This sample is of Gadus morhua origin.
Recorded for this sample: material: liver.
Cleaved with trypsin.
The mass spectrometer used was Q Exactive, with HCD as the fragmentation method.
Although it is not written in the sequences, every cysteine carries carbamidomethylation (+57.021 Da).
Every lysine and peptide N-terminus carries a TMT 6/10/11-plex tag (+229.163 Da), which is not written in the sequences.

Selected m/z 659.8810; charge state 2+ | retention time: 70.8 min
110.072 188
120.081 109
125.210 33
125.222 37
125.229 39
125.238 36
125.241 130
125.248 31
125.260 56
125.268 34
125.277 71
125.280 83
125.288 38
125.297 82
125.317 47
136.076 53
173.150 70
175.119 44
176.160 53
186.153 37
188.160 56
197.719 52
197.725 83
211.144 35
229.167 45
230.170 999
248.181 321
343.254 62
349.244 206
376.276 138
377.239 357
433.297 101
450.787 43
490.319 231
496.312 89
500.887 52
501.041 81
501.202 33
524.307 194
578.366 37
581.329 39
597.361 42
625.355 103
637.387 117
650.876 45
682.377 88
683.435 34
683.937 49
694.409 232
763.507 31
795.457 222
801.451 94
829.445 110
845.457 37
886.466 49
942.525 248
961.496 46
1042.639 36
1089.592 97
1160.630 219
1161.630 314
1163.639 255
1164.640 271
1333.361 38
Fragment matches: y1 (376.276); y2 (433.297); y3 (490.319); y4 (637.387); y5 (694.409); y6 (795.457); y7 (942.525); b1 (377.239); b2 (524.307); b3 (625.355); b4 (682.377); b5 (829.445); b6 (886.466); a1 (349.244); a2 (496.312); a3 (597.361); a5 (801.451); prec-H2O²⁺ (650.876); F immonium (120.081); intact tag (230.170)
Best candidate: FFTGFGGK
Probability correct: 99%
Other contenders: none
Intensity explained: 52%
Bond coverage: 7 of 7
Protein match: Ribokinase (RBKS, A0A8C5AFX2)